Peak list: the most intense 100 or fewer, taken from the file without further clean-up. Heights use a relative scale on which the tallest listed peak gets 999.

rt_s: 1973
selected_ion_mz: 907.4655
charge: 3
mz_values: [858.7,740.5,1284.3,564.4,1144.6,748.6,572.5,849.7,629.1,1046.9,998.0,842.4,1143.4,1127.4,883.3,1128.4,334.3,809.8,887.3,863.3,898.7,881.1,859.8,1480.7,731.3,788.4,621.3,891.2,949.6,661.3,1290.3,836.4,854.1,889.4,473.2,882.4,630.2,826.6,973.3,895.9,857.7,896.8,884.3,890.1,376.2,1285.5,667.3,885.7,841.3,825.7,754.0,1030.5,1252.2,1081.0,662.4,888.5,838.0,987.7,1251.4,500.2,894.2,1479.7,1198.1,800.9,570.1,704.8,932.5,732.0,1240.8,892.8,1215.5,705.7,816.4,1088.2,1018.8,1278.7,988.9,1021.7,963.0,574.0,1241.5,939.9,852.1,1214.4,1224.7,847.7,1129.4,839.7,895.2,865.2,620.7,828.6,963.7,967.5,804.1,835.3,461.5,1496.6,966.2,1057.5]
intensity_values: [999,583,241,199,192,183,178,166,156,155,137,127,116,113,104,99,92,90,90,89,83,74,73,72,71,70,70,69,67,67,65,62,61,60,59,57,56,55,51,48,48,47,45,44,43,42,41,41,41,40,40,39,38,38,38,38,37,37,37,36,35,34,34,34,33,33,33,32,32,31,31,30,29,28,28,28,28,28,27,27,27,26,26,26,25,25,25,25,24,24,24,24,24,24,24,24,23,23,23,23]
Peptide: [+229.1629]-NREPPPPGS[+79.9663]PPASPGPQSPSTK[+229.1629] (high)
Error: +0.4 ppm
Intensity explained: 31%
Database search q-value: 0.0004
Neutral mass: 2719.375 Da
Ion assignments:
y1+	376.2
y4+	661.3
y9+	1127.4
y13+	1479.7
y13++	740.5
y18++	998.0
y19++	1046.9
b2+	500.2
b3+	629.1
b9+	1241.5
b9-H3PO4+	1143.4
b9-H3PO4++	572.5
b12-H3PO4++	704.8
b15-H3PO4++	825.7
y3+ or y9++	564.4
b13-H3PO4++ or y5+	748.6
b3+ iso1	630.2
y4+ iso1	662.4
y9+ iso1	1128.4

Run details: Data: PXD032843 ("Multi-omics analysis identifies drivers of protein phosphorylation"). Sample source (organism): Mus musculus. The sample: strain: Collaborative Cross strains (mixed in multiplex); material: liver; treatment: fasted 6 hours; extract: Fe-NTA phosphopeptide enrichment; multiplexed samples: male and female mice of 58 Collaborative Cross strains plus pooled reference. The proteins underwent trypsin digestion. Fragmentation by CID. Expect fragment mass errors of up to 0.5 m/z.